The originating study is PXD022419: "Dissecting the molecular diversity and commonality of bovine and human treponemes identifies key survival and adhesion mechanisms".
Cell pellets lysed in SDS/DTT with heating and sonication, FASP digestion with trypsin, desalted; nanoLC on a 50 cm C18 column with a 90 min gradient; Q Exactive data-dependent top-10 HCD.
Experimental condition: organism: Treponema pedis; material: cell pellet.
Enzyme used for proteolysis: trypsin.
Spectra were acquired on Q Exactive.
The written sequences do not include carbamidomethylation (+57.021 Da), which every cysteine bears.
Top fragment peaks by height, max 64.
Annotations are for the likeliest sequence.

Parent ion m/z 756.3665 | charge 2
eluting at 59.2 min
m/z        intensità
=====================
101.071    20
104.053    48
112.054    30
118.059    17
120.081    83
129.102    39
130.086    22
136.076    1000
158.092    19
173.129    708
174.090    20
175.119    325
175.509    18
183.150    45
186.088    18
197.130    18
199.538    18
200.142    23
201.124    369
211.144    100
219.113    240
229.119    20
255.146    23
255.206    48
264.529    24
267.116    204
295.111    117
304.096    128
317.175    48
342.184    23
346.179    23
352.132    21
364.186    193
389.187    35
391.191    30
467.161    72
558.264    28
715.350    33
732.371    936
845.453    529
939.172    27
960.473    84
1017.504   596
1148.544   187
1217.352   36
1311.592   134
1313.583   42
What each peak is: 175.119: y1, 391.191: y3, 732.371: y6, 845.453: y7, 960.473: y8, 1017.504: y9, 1148.544: y10, 201.124: b2, 364.186: b3, 158.092: y1-NH3, 715.350: y6-NH3, 346.179: b3-H2O, 173.129: a2, 183.150: internal IP-CO, 211.144: internal IP, 229.119: internal DI, 267.116: internal YM-CO, 295.111: internal YM, 304.096: internal MGD, 342.184: internal PLM, 352.132: internal YMG, 467.161: internal YMGD, 104.053: Imm-M, 136.076: Imm-Y
Assignment: SIYMGDIPLMTDR (confident, 99%)
Mods: none; Precursor error: +1.6 ppm; Measured neutral mass: 1510.718 Da; Order not shown by the fragments: S1-I2, P8-M10, T11-D12